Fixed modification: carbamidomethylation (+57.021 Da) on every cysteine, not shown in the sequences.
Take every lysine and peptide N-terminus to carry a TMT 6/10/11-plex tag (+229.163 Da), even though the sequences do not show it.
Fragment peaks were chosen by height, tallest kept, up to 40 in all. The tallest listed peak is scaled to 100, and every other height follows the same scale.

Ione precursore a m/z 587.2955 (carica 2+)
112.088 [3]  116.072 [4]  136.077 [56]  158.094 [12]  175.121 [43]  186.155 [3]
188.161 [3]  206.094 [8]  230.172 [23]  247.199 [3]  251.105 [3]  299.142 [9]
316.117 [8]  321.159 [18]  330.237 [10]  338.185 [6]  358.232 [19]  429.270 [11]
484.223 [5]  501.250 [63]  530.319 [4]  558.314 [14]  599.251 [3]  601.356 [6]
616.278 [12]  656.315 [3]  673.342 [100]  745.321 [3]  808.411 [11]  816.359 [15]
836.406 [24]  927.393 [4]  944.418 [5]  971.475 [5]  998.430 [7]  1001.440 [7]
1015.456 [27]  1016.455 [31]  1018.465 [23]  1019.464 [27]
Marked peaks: 175.121: y1; 338.185: y2; 501.250: y3; 616.278: y4; 745.321: y5; 816.359: y6; 358.232: b1; 429.270: b2; 558.314: b3; 673.342: b4; 836.406: b5; 158.094: y1-NH3; 321.159: y2-NH3; 484.223: y3-NH3; 599.251: y4-NH3; 656.315: b4-NH3; 330.237: a1; 530.319: a3; 808.411: a5; 316.117: int(AED); 112.088: imm R-NH3; 136.077: imm Y; 230.172: cleaved tag
Candidates, best first:
  QAEDYYR 0.99
Mods: only the fixed ones
Calculated monoisotopic mass: 1172.5665 Da
Error: +8.5 ppm
Matched intensity: 73%
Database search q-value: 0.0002
Measured neutral mass: 1172.576 Da

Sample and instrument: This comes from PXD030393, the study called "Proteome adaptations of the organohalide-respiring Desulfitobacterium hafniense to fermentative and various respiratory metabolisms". Sample from Desulfitobacterium hafniense DCB-2. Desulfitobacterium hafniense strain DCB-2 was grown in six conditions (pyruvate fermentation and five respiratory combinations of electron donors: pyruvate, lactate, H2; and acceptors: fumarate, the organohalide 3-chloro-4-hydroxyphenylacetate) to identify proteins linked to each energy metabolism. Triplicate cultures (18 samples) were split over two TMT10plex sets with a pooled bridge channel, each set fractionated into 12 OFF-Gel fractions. Experimental condition: strain: DCB-2; material: cells; extract: OFF-Gel peptide fraction; fraction: 01. Digestion protease: trypsin. Note that the data were acquired on Orbitrap Fusion Lumos with HCD fragmentation.